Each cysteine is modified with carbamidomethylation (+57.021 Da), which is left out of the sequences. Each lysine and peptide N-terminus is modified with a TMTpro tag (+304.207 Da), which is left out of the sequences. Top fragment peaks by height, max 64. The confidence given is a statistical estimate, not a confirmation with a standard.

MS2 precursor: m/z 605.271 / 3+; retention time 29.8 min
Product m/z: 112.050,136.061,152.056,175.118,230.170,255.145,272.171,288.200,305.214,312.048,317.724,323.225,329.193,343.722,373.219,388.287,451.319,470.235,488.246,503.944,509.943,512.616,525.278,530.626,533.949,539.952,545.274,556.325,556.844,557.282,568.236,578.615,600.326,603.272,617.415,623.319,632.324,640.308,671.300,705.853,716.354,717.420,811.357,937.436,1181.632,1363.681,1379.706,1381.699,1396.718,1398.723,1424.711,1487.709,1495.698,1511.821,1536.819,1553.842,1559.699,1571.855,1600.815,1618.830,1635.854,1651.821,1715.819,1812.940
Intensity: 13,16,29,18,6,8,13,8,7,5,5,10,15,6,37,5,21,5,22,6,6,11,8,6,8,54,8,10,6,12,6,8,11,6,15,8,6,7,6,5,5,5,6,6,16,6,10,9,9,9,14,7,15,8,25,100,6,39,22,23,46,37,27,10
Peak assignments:
y1 175.118
y2 272.171
y3 373.219
y4 488.246
y5 603.272
y6 716.354
b2 617.415
y2-NH3 255.145
y4-H2O 470.235
b3-H3PO4²⁺ 343.722
b6-H3PO4²⁺ 557.282
intact tag 305.214
Putative peptide: RRS(+79.97)M(+15.99)S(+79.97)IDDTPR, 99%
Chemical formula: C60[13C]7H119N21[15N]2O29P2S; Calculated mass: 1812.7916 Da; Intensity explained: 17%; Bond coverage: 7 of 10; From protein: Dedicator of cytokinesis protein 7 (Dock7, Q8R1A4); Precursor neutral mass: 1812.791 Da

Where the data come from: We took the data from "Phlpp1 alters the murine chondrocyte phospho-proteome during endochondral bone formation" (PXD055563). Sample from Mus musculus. Recorded for this sample: material: chondrocytes; extract: phosphopeptide enriched (Fe-NTA); fraction: 02. Cleavage enzyme: trypsin. Source instrument: Orbitrap Fusion Lumos.